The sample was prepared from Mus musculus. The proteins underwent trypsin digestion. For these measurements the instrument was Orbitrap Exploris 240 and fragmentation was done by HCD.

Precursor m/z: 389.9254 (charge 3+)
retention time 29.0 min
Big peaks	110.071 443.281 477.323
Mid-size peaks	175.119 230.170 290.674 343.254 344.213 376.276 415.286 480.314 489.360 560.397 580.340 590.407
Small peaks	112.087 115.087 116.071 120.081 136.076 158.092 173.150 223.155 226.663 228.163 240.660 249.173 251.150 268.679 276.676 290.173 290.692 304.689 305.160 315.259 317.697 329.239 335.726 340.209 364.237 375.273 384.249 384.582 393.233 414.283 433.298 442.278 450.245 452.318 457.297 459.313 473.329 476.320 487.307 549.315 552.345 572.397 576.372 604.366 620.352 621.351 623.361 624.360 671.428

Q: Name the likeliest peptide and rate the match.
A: (tmt)-GHIAALK(tmt) 0.85; else anything else 0.15

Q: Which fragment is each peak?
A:
  376.276 y1 +K(tmt)
  489.360 y2 +L
  560.397 y3 +A
  304.689 b4++
  340.209 b5++ +A
  384.249 prec-NH3+++
  110.071 Imm-H
  230.170 cleaved tag